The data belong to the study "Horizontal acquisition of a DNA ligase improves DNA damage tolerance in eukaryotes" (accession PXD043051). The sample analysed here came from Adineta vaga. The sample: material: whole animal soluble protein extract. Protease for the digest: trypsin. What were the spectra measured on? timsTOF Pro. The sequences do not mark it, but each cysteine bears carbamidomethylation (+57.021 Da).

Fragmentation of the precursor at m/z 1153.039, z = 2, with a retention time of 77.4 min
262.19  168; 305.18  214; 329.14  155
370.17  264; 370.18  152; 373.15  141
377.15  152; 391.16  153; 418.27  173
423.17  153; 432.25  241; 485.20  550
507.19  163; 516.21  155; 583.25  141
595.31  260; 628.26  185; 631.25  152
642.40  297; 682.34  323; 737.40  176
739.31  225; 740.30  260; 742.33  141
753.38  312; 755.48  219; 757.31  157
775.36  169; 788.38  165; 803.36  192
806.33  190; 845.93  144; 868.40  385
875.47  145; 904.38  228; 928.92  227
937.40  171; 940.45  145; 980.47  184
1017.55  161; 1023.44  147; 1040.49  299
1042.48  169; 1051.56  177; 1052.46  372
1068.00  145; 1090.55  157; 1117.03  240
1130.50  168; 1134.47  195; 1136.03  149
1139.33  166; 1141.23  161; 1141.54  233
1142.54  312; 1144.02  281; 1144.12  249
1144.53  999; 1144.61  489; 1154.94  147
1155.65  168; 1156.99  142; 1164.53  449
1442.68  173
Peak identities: 432.25 (y4) | 485.20 (b5) | 595.31 (y5) | 682.34 (y6) | 739.31 (b8-H2O) | 740.30 (b8-NH3) | 753.38 (y7) | 757.31 (b8) | 868.40 (y8) | 904.38 (b9) | 1040.49 (y10) | 1141.54 (y11) | 1142.54 (y11 13C) | 1144.02 (p-H2O²⁺) | 1144.53 (p-NH3²⁺) | 1164.53 (b11)
Leading candidate: GPDTNGSQFFITTADASYLDGK (prob. 0.90)
Chemical formula: C101H149N25O37
Monoisotopic mass: 2304.0546 Da
Backbone bonds with an ion: 10 of 21
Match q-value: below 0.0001
Protein match: peptidylprolyl isomerase (XAT740_LOCUS10051, A0A814C623)
Residues: 113-134
Neutral mass: 2304.063 Da
Stretches of unproven order: G1-N5, G6-Q8, F10-I11, T13-A14, L19-K22